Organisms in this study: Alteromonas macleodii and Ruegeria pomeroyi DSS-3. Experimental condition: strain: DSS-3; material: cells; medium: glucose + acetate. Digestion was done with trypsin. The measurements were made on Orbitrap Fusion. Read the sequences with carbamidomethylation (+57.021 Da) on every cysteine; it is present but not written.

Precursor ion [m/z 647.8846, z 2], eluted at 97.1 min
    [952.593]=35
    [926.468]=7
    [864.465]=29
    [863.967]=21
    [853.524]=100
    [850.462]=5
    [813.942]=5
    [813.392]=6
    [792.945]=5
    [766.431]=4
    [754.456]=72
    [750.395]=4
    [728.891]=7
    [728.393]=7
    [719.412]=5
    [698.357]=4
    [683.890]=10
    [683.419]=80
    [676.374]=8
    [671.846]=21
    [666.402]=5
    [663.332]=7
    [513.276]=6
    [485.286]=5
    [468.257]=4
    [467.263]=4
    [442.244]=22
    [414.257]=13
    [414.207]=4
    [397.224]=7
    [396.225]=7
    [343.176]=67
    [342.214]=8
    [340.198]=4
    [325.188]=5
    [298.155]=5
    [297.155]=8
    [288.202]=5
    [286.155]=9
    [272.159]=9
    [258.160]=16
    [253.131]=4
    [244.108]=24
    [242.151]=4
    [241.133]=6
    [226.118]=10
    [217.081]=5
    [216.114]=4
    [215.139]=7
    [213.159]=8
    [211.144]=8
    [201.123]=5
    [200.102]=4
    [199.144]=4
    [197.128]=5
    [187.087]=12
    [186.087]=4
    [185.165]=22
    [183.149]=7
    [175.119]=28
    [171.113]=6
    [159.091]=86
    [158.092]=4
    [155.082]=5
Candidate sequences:
1. VGWVVAPQAVIR (99%)
Monoisotopic mass: 1293.7557 Da; Precursor error: -0.8 ppm; Share of listed intensity explained: 68%; Bond coverage: 6 of 11; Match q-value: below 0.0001; Order taken from the database: V1-W3, P7-V10
Annotation: 158.092 [y1-NH3+] | 159.091 [imm. W] | 171.113 [VA internal] | 175.119 [y1+] | 185.165 [VI-CO internal] | 199.144 [VV internal] | 200.102 [QA internal] | 213.159 [VI internal] | 216.114 [GW-CO internal] | 226.118 [PQ internal] | 244.108 [GW internal] | 258.160 [WV-CO internal] | 286.155 [WV internal] | 288.202 [y2+] | 297.155 [APQ internal] | 342.214 [y6++] | 343.176 [b3+] | 396.225 [VAPQ internal] | 442.244 [b4+] | 683.419 [y6+] | 754.456 [y7+] | 853.524 [y8+] | 952.593 [y9+]